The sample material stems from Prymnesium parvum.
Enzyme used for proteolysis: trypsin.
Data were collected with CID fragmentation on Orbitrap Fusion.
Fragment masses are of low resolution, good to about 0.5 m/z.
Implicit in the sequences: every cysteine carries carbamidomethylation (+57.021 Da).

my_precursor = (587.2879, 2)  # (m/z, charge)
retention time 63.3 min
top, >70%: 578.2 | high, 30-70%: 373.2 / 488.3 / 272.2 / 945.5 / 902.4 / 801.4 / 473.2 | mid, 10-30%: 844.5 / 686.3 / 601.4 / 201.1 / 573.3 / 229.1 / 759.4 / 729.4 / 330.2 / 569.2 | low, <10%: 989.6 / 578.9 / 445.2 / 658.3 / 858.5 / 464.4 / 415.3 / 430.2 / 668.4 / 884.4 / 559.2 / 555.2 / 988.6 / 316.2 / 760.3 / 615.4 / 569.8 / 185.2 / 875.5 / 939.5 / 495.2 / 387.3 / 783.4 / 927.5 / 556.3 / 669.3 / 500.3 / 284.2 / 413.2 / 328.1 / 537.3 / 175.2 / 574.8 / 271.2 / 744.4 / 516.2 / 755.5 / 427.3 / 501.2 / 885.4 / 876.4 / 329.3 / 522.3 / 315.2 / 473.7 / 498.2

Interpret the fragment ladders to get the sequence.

Precursor neutral mass is 1172.561 Da (m/z 587.2879, charge state 2+).

y series, C-terminal residue first, counted from water plus a proton (19.018):
y1 175.2: +156.2 = R
y2 272.2: +97.0 = P
y3 373.2: +101.0 = T
y4 488.3: +115.1 = D
y5 601.4: +113.1 = L/I
y6 729.4: +128.0 = K/Q
y7 844.5: +115.1 = D
y8 945.5: +101.0 = T
What is left from the last y ion to MH+: 228.1 = a gap (could be D + L/I, or E + V, or M + P, or N + N, in either order)

b ions, from the N-terminus, starting at a proton (1.007):
b2 229.1: +228.1 = a gap (could be D + L/I, or E + V, or M + P, or N + N, in either order)
b3 330.2: +101.1 = T
b4 445.2: +115.0 = D
b5 573.3: +128.1 = K/Q
b6 686.3: +113.0 = L/I
b7 801.4: +115.1 = D
b8 902.4: +101.0 = T
Delta mass, final b ion to full peptide (MH+ minus water): 253.2 = a gap (could be P + R, in either order)

Result: <228.1>TD(K/Q)LDTPR, incomplete where a mass is shown. L is written for L/I.

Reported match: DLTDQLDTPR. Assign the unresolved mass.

DL weighs 228.111, for the gap of 228.1.
Whole peptide: calculated 1172.567 Da, measured 1172.561.

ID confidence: 99%
Annotation: 175.2 [y1] | 201.1 [a2] | 229.1 [b2] | 272.2 [y2] | 330.2 [b3] | 373.2 [y3] | 427.3 [b4-18] | 445.2 [b4] | 473.2 [y8^2+] | 488.3 [y4] | 555.2 [b5-18] | 573.3 [b5] | 578.2 [precursor-18^2+] | 601.4 [y5] | 658.3 [a6] | 668.4 [b6-18] | 686.3 [b6] | 729.4 [y6] | 783.4 [b7-18] | 801.4 [b7] | 844.5 [y7] | 884.4 [b8-18] | 902.4 [b8] | 927.5 [y8-18] | 945.5 [y8]